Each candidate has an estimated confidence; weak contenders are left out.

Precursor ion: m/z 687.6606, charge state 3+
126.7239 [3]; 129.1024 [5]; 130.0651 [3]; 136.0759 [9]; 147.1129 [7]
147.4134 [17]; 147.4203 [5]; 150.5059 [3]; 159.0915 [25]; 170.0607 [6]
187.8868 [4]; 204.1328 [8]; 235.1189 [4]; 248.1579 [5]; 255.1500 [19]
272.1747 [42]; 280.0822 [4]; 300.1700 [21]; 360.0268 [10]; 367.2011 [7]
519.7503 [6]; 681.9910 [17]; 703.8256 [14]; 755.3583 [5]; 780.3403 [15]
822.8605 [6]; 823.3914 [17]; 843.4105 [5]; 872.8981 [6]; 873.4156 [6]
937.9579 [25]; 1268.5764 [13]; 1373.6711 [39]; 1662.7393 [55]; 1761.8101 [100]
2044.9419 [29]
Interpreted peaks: y14 (1761.8101) | y13 (1662.7393) | a2 (272.1747) | immonium W (159.0915) | y15++ (937.9579) | b2 (300.1700) | precursor-NH3+++ (681.9910) | y10 (1268.5764) | immonium Y (136.0759) | y2 (204.1328) | y3 (367.2011) | y1 (147.1129) | y14-NH3++ (872.8981) | y13-H2O++ (822.8605) | y8++ (519.7503) | y1-H2O (129.1024)
Potential peptides:
1) WLVEQHTEEREEQYGK (secure)
Modified residues: none | Molecular formula: C90H133N25O31 | Calculated mass: 2059.9599 Da | Precursor error: +0.0 ppm | Share of listed intensity explained: 62% | Bond coverage: 8 of 15 | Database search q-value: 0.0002 | Protein: Myotubularin-related protein 9 (LOC113492826, A0A7E5VDH7) | Location: 506-521

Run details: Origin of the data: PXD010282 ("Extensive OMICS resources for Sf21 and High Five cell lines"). Species in the dataset: Spodoptera frugiperda and Trichoplusia ni. Recorded for this sample: strain: High Five; material: cells; extract: tryptic peptides, high pH reversed-phase prefractionated; method: MaxQuant Andromeda peak list, HCD FTMS. Proteolytic enzyme: trypsin. Where isotope peaks gave a fragment's charge, it was converted to its singly charged m/z.